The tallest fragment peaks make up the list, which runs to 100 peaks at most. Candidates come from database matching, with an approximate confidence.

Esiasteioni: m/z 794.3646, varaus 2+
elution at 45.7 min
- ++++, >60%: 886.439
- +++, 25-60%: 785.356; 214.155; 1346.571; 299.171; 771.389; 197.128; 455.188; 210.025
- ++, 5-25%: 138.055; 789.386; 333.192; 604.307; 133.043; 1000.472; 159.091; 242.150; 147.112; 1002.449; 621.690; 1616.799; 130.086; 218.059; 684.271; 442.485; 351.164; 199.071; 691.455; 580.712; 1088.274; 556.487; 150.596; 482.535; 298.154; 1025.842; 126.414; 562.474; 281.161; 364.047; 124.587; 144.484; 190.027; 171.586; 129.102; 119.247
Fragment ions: y1-H2O at 129.10, y1-NH3 at 130.09, imm. C(cam) at 133.04, y1 at 147.11, imm. W at 159.09, a2 at 214.16, internal GC[Carbamidomethyl] at 218.06, b2 at 242.15, b3-H2O at 281.16, b3 at 299.17, y2 at 333.19, internal PGQGD at 455.19, y5 at 604.31, b6-H2O at 684.27, prec-H2O^2+ at 785.36, y7 at 789.39, y8 at 886.44, y12 at 1346.57
Assignment: QLGC[Carbamidomethyl]ENPGQGDVWK
Estimated confidence: 99%
Formula: C67H102N20O23S
Explained intensity: 56%
Backbone bonds with an ion: 7 of 13
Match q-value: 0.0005
Measured neutral mass: 1586.715 Da

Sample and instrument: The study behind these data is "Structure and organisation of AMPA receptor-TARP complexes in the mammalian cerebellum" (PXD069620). Source organism: Sus scrofa domesticus. The sample: material: cerebellar synaptosome AMPA receptor complexes; treatment: GluA4 nanobody (Nb74) pull-down. The peptides come from proteins digested with trypsin. How were the spectra acquired? On Q Exactive Plus, using HCD.